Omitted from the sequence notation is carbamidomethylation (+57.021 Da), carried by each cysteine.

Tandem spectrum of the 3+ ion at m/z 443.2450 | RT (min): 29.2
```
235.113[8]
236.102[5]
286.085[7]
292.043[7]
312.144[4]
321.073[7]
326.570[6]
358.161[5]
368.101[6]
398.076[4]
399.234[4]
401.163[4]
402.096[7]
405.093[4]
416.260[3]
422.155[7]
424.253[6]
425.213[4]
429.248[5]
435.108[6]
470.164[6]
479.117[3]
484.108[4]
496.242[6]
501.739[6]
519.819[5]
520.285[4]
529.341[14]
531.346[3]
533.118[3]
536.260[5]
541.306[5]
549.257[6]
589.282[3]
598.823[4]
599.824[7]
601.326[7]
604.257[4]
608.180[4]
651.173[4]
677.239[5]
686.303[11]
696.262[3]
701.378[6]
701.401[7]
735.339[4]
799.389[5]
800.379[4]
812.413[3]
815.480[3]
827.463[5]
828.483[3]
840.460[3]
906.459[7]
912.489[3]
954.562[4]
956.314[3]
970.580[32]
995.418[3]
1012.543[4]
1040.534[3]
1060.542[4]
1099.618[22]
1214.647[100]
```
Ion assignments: 416.260 is y3 +LQR | 529.341 is y4 +I | 701.401 is y6 +GD | 429.248 is y7(2+) +R | 970.580 is y8 +I | 1099.618 is y9 +E | 1214.647 is y10 +D | 358.161 is b3 +IDE | 799.389 is b7 | 912.489 is b8 +I | 399.234 is y3-NH3 | 840.460 is y7-NH3 | 541.306 is y9-H2O(2+) | 598.823 is y10-H2O(2+)
Suggested sequence: IDEIRGDILQR
Conf.: 90%
PTMs: none
Formula: C56H98N18O19
Monoisotopic mass: 1326.7256 Da
Error: -9.3 ppm
Intensity explained: 46%
Cleavages seen: 7 of 10
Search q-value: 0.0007
Protein's organism: Caulobacter vibrioides
Peptide ends: one end was not made by the enzyme
Residues whose order the peaks leave open: G6-D7, L9-R11

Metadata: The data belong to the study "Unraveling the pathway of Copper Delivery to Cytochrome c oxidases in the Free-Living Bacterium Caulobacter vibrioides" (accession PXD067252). Source species: Caulobacter vibrioides NA1000. Recorded for this sample: strain: NA1000; material: whole cells. Proteins were cut into peptides with trypsin. The instrument was timsTOF Pro.